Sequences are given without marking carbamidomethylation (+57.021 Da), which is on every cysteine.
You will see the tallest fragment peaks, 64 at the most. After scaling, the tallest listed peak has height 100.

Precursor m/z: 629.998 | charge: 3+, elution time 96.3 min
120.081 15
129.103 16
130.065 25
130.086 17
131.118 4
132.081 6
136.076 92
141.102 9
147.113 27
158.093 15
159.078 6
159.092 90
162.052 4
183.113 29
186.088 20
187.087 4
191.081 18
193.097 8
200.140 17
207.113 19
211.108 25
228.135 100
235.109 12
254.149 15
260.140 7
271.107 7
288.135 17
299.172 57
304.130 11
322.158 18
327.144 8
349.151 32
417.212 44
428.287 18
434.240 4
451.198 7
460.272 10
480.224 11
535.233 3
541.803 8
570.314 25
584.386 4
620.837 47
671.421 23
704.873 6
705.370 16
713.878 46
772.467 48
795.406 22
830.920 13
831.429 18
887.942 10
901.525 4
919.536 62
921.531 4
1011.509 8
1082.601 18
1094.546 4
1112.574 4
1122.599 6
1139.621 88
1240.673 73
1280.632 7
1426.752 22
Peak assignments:
y1+ +K 147.113
y4+ +PAL 428.287
y5+ +R 584.386
y6+ +S 671.421
y7+ +T 772.467
y8+ +F 919.536
y8++ 460.272
y9+ +Y 1082.601
y9++ 541.803
y10+ +G 1139.621
y10++ 570.314
y11+ +T 1240.673
y11++ 620.837
y12+ +W 1426.752
y12++ 713.878
y13++ +Y 795.406
y15++ +NA 887.942
b2+ +IN 228.135
b3+ +A 299.172
y1-H2O+ 129.103
y1-NH3+ 130.086
y8-H2O+ 901.525
y10-NH3+ 1122.599
y12-H2O++ 704.873
y12-NH3++ 705.370
b2-NH3+ 211.108
a2+ 200.140
int NA-CO 158.093
int TG 159.078
int NA 186.088
int AY-CO 207.113
int AY 235.109
int WT-CO 260.140
int WT 288.135
int NAY 349.151
int YWT 451.198
int NAYW 535.233
immonium F 120.081
immonium Y 136.076
immonium W 159.092
Proposed sequence: INAYWTGYFTSRPALK 99%
Molecular formula: C90H130N22O23 | Intensity explained: 80% | Backbone bonds with an ion: 13 of 15 | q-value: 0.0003 | Source protein: alpha-mannosidase (RchiOBHm_Chr2g0176481, A0A2P6S6P6) | Location: 353-368 | Precursor neutral mass: 1886.972 Da

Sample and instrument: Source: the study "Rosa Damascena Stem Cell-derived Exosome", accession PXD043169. organism=Rosa x damascena. Sample details: material: stem cell-derived exosome; extract: SDS-PAGE in-gel tryptic digest. Proteins were cut into peptides with trypsin. Spectrometer: Q Exactive.